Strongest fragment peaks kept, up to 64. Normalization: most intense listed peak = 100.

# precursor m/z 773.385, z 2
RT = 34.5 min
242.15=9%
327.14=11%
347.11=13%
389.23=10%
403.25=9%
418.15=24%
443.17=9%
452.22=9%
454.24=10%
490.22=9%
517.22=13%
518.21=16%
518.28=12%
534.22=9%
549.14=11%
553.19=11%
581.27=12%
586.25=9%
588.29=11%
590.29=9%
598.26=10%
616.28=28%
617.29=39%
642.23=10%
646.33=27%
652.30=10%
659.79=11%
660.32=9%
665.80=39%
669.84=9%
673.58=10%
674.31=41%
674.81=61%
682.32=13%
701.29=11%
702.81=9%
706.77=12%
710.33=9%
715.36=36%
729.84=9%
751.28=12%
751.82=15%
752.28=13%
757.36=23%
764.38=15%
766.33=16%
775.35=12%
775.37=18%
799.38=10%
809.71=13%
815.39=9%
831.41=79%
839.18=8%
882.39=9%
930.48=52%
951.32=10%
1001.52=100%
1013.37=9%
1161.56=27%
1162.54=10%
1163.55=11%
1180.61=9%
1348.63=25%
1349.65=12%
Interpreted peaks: 518.28 y4 | 646.33 y5 +Q | 831.41 y7 +GQ | 930.48 y8 +V | 1001.52 y9 +A | 1161.56 y10 +C[Carbamidomethyl] | 581.27 y10^2 | 674.31 y11^2 +W | 616.28 b5 | 715.36 b6 +V | 757.36 y6-NH3 | 665.80 y11-NH3^2 | 588.29 a5 | 764.38 p-H2O^2 | 347.11 int. WC[Carbamidomethyl] | 418.15 int. WC[Carbamidomethyl]A | 517.22 int. VWC[Carbamidomethyl]A | 674.81 y11^2 isotope
First choice: VVWC[Carbamidomethyl]AVGQQELEK (0.99)
Elemental formula: C68H108N18O21S; Calculated mass: 1544.7657 Da; Matched intensity: 54%; Backbone bonds with an ion: 7 of 12; Precursor neutral mass: 1544.755 Da

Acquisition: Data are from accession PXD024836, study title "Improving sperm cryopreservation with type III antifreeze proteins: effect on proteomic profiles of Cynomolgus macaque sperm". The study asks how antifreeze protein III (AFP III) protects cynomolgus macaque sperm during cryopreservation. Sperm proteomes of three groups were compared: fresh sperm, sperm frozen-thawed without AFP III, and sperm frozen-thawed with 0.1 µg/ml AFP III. Recorded for this sample: organism: Macaca fascicularis; material: sperm. Protease for the digest: trypsin. Instrument: timsTOF Pro.